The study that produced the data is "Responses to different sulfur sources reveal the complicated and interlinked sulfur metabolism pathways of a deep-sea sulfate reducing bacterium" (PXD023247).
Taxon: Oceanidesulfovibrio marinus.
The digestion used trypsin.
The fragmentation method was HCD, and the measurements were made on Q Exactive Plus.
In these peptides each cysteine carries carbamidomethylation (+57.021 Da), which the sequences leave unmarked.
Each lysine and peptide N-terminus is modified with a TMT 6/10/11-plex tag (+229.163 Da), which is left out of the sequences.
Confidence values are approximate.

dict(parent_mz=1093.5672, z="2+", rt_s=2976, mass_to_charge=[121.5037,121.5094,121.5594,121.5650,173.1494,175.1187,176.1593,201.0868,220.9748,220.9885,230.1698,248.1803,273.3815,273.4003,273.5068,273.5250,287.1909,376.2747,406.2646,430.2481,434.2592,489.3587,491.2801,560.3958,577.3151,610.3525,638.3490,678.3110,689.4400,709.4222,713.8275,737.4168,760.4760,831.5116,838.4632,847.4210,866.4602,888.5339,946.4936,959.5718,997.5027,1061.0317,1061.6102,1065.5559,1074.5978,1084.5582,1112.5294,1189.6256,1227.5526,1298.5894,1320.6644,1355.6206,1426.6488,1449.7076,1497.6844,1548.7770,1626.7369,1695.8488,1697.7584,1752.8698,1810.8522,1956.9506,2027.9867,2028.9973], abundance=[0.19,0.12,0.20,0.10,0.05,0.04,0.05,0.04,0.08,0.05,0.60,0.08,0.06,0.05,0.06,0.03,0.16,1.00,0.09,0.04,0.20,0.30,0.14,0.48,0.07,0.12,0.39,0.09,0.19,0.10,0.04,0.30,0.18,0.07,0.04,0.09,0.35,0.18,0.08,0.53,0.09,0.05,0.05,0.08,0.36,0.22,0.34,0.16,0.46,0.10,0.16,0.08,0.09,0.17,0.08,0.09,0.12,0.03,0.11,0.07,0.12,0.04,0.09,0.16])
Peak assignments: 376.2747 [y1], 489.3587 [y2], 560.3958 [y3], 689.4400 [y4], 760.4760 [y5], 831.5116 [y6], 888.5339 [y7], 959.5718 [y8], 1074.5978 [y9], 1189.6256 [y10], 1320.6644 [y11], 1449.7076 [y12], 1548.7770 [y13], 1695.8488 [y14], 1752.8698 [y15], 287.1909 [b1], 434.2592 [b2], 491.2801 [b3], 638.3490 [b4], 737.4168 [b5], 866.4602 [b6], 997.5027 [b7], 1112.5294 [b8], 1227.5526 [b9], 1298.5894 [b10], 1355.6206 [b11], 1426.6488 [b12], 1497.6844 [b13], 1626.7369 [b14], 1697.7584 [b15], 1810.8522 [b16], 406.2646 [a2], 610.3525 [a4], 709.4222 [a5], 838.4632 [a6], 1084.5582 [p-H2O++], 201.0868 [AE internal], 230.1698 [cleaved tag]
Likeliest peptide: GFGFVEMDDAGAAEAIK - secure
Modified residues: only the fixed ones
Formula: C92[13C]8H154N20[15N]2O30S
Calculated monoisotopic mass: 2185.1131 Da
Mass error: +3.1 ppm
Share of listed intensity explained: 80%
Bond coverage: 16 of 16
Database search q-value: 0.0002